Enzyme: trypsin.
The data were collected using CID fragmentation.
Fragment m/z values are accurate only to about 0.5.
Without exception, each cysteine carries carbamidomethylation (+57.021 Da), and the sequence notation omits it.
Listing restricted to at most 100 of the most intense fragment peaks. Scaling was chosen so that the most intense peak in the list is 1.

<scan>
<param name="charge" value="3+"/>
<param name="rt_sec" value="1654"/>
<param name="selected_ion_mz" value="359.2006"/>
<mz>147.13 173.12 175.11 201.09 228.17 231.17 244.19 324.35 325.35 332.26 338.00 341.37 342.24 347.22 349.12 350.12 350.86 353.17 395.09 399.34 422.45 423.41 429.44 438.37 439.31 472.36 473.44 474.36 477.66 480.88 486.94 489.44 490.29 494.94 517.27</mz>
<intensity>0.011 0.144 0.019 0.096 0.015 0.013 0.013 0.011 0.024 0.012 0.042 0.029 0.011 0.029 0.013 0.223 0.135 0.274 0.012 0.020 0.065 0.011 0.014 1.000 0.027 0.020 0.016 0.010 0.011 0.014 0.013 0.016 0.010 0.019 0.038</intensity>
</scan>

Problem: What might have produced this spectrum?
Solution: SLSLAPFANR (strong, 95%)

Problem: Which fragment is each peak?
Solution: 438.37 is y8^2; 201.09 is b2; 472.36 is b5; 173.12 is a2; 350.12 is b7-H2O^2 or b7-NH3^2; 353.17 is parent-H2O^3

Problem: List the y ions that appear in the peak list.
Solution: y8.

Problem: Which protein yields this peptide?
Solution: Zinc finger CCCH domain-containing protein 3 (A0A8W8KCF2), residues 563 to 572; it is shared, with other genes numbering 3.

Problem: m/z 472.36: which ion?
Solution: m/z 472.36 is due to b5, that is, the first 5 residues (SLSLA), charge 1+.

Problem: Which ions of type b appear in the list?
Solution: b2 and b5.